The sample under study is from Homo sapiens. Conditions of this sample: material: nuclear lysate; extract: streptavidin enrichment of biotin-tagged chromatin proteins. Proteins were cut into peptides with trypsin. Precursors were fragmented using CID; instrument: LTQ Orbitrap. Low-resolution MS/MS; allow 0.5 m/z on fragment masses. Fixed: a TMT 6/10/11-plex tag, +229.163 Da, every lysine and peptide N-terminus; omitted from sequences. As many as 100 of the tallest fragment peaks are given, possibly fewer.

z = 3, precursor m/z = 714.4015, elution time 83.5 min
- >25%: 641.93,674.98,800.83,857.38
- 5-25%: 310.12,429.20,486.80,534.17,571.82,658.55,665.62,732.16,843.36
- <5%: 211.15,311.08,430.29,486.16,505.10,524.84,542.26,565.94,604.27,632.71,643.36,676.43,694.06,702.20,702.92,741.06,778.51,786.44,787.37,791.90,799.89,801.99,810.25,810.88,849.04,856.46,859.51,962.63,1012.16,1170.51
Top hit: RPLIFDTNEFHIPLVT
Probability: 0.90
Mods: only the fixed ones; Chemical formula: C98[13C]4H158N23[15N]O26; Intensity explained: 80%; Bonds covered: 8 of 15; Protein match: DNA-directed RNA polymerase III subunit RPC1 (POLR3A, O14802); Position in protein: 1375-1390
Ions assigned: 429.20 y4; 430.29 y4 M+1; 486.16 b6++; 534.17 b11+++; 571.82 b12+++; 604.27 b13+++; 641.93 b14+++; 658.55 b9++; 674.98 b15+++; 732.16 b10++; 800.83 b11++; 857.38 b12++